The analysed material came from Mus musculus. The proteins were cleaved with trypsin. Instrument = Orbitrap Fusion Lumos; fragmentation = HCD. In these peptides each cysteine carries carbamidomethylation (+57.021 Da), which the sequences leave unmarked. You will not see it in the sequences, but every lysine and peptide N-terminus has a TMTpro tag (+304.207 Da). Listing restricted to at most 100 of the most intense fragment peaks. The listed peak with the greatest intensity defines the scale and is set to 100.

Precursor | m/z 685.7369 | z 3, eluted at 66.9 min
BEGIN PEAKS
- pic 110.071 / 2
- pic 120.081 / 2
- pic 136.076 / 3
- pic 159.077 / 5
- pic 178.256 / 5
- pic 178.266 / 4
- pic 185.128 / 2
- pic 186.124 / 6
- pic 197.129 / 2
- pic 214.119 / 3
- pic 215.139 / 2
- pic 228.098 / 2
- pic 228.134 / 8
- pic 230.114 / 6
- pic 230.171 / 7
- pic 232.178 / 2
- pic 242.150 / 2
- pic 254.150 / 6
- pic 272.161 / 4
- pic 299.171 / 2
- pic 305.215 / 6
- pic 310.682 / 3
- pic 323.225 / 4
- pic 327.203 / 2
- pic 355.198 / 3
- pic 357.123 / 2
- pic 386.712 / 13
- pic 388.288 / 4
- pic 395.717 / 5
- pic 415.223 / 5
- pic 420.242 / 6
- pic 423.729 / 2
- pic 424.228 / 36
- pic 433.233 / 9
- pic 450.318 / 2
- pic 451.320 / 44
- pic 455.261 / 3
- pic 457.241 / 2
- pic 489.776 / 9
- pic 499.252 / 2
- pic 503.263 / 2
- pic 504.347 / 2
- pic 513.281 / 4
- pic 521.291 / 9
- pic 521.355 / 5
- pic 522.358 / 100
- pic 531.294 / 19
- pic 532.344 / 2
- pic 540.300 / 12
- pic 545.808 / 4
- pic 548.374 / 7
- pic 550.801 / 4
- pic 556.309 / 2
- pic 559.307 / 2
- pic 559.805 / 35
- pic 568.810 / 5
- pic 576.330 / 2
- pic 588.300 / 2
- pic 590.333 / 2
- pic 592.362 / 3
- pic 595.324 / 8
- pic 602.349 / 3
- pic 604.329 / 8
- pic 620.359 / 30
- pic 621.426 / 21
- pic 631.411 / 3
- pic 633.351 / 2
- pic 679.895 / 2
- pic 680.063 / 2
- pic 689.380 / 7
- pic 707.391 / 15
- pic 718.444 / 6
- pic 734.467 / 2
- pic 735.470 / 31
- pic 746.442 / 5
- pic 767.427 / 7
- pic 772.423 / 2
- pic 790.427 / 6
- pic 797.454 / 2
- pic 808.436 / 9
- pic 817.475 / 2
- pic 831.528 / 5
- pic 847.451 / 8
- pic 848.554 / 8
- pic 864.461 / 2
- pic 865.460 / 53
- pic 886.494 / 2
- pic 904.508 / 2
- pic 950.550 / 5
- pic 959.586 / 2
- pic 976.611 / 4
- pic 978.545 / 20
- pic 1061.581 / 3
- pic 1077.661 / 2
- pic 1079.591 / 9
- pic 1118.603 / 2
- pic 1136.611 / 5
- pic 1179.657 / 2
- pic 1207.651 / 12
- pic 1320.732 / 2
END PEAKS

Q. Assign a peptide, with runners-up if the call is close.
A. DTVSTGLTGALNVAK
Reliability: very strong, 99%
Runners-up: n/a

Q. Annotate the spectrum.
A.
522.358,y2+
865.460,b6+
451.320,y1+
735.470,y4+
620.359,b3+
621.426,y3+
978.545,b7+
707.391,b4+
1207.651,b10+
808.436,b5+
521.291,b2+
1079.591,b8+
228.134,int. LN
847.451,b6-H2O+
848.554,y5+
689.380,b4-H2O+
790.427,b5-H2O+
420.242,b1+
305.215,cleaved tag
186.124,int. NV-CO
718.444,y4-NH3+
230.114,int. TGA
254.150,int. TGL-H2O
950.550,a7+
1136.611,b9+
159.077,int. TG
831.528,y5-NH3+
272.161,int. TGL
976.611,y7+
1061.581,b8-H2O+
602.349,b3-H2O+
592.362,a3+
214.119,int. NV
959.586,y7-NH3+
215.139,int. LT
327.203,int. LNV
299.171,int. ALN
197.129,int. LT-H2O
1118.603,b9-H2O+
1179.657,a10+
1320.732,b11+
504.347,y2-H2O+
242.150,int. GAL
680.063,parent-NH3+++
1077.661,y8+
185.128,int. AL
Further peaks fit a co-eluting peptide: AEQLASVQYTLPK/3 at m/z 686.07, with y2+ 548.374, b3+ 633.351, b4+ 746.442, b5+ 817.475, b6+ 904.508